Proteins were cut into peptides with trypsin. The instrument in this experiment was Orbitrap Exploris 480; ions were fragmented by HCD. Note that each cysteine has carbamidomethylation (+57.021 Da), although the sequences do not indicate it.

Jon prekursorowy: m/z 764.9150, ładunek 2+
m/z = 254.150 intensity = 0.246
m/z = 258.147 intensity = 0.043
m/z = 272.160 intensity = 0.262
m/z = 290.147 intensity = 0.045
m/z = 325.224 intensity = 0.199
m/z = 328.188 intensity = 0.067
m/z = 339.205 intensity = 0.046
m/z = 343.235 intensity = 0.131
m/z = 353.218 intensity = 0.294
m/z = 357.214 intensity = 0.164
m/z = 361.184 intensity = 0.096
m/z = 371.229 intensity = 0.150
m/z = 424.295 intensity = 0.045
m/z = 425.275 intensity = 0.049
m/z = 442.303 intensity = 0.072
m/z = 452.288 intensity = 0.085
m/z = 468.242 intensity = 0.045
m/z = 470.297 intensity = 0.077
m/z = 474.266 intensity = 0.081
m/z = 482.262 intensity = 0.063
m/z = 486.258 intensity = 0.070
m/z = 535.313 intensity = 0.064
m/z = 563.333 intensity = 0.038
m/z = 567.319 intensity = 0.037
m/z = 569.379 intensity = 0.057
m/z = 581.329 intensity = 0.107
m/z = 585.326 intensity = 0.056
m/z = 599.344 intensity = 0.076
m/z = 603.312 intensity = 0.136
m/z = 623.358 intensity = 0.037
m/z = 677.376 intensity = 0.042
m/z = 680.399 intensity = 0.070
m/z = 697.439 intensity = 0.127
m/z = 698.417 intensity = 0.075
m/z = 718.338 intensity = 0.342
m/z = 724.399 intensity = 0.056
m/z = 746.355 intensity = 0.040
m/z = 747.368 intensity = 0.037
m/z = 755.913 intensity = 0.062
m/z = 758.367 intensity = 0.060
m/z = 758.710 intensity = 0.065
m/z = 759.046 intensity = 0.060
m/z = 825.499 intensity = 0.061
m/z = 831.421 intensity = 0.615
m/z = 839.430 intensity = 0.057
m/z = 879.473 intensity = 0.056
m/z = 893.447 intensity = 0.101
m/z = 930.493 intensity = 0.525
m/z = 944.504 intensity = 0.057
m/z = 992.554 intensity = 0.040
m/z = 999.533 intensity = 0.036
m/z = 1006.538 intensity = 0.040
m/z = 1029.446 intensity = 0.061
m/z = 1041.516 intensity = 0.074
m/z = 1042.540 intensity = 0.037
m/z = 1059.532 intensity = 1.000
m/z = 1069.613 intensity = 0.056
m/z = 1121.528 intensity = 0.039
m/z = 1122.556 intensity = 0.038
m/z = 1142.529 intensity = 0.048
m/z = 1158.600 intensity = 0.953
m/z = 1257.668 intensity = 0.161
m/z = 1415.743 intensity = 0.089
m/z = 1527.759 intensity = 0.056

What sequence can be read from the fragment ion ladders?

The precursor ion at m/z 764.9150 carries charge 2+, so its neutral mass is 1527.815 Da.

Start at 19.018 (water plus a proton) and follow the y series from the C-terminus:
y2 290.147: +271.129 = possibly D + R
y3 361.184: +71.037 = A
y4 474.266: +113.082 = L/I
y5 603.312: +129.046 = E
y6 718.338: +115.026 = D
y7 831.421: +113.083 = L/I
y8 930.493: +99.072 = V
y9 1059.532: +129.039 = E
y10 1158.600: +99.068 = V
y11 1257.668: +99.068 = V
y13 1415.743: +158.075 = possibly A + S, or G + T
The whole peptide (MH+) lies 113.08 above the last y ion, matching L/I

The b ladder begins at 1.007 (a proton) and is read from the N-terminus:
b? 272.160: +271.153 = a stretch that the mass alone does not identify
b? 371.229: +99.069 = V
b? 470.297: +99.068 = V
b? 599.344: +129.047 = E

The steps fix L<gap 158.075>VVEVLDELA<gap 271.129>, where a mass stands for residues that they leave open. Mass does not tell L from I, so L stands for either.

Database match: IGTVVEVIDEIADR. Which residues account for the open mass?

The gap of 158.075 is GT, calculated 158.069.
The gap of 271.129 is DR, calculated 271.128.
Calculated mass 1527.814 Da; observed 1527.815 Da.

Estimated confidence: near certain, 99%
Annotated peaks:
- b3-H2O, 254.150
- int. GTV, 258.147
- b3, 272.160
- y2, 290.147
- int. VVE, 328.188
- a4, 343.235
- b4-H2O, 353.218
- int. GTVV, 357.214
- y3, 361.184
- b4, 371.229
- a5, 442.303
- b5-H2O, 452.288
- b5, 470.297
- y4, 474.266
- b6-H2O, 581.329
- b6, 599.344
- y5, 603.312
- b7-H2O, 680.399
- y6, 718.338
- p-H2O²⁺, 755.913
- y7, 831.421
- y8, 930.493
- y9-H2O, 1041.516
- y9, 1059.532
- y10, 1158.600
- y11, 1257.668
- y13, 1415.743
Another precursor seems to contribute: ALMEQLLEAPEPFQGAPVVVR [z=3] - y5 569.379, y7 697.439, y8 825.499, y10 1069.613